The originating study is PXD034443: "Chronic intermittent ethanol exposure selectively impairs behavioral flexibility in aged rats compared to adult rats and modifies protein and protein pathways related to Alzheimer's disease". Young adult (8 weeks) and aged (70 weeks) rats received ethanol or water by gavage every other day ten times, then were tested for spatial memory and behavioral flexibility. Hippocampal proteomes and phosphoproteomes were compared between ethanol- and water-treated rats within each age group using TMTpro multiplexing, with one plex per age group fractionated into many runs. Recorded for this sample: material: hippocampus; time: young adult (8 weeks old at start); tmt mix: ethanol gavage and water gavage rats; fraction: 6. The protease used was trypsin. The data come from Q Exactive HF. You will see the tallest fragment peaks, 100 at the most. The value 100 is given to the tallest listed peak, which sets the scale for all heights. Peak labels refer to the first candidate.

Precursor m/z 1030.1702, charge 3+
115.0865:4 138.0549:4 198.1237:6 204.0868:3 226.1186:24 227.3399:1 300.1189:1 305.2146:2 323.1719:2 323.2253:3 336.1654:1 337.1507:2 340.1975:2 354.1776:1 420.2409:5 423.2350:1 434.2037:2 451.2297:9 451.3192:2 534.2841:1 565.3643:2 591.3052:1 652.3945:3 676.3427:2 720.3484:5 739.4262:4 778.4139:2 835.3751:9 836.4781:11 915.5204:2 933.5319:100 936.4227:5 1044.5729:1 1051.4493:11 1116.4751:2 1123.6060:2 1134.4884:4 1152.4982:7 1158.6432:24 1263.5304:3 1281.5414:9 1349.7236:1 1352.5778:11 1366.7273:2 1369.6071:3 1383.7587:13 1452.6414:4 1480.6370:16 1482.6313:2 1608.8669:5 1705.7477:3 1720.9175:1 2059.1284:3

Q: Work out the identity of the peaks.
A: y6 = 933.5319 | y8 = 1158.6432 | internal QP = 226.1186 | b12 = 1480.6370 | y10 = 1383.7587 | b8 = 1051.4493 | y5 = 836.4781 | b11 = 1352.5778 | internal QPQP = 451.2297 | b10 = 1281.5414 | b6 = 835.3751 | b9 = 1152.4982 | internal QP-CO = 198.1237 | b7 = 936.4227 | y12 = 1608.8669 | b5 = 720.3484 | b1 = 420.2409 | b9-H2O = 1134.4884 | a12 = 1452.6414 | y4 = 739.4262 | b10-H2O = 1263.5304 | b14 = 1705.7477 | y3 = 652.3945 | y1 = 451.3192 | y2 = 565.3643 | y10-NH3 = 1366.7273 | y6-H2O = 915.5204 | internal PQP = 323.1719 | internal PQPQPQ = 676.3427 | whole tag = 305.2146 | internal QPQ = 354.1776 | b4 = 591.3052 | b3 = 534.2841 | y7-NH3 = 1044.5729

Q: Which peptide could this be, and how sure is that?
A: (+304.21)-DGGGEN(+0.98)TDTEAQPQPQPQPPSSNK(+304.21) [99%]

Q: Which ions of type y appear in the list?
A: y1, y2, y3, y4, y5, y6, y8, y10 and y12.

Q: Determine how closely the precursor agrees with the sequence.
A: By calculation the m/z is 1030.1699, which means an error of +0.3 ppm.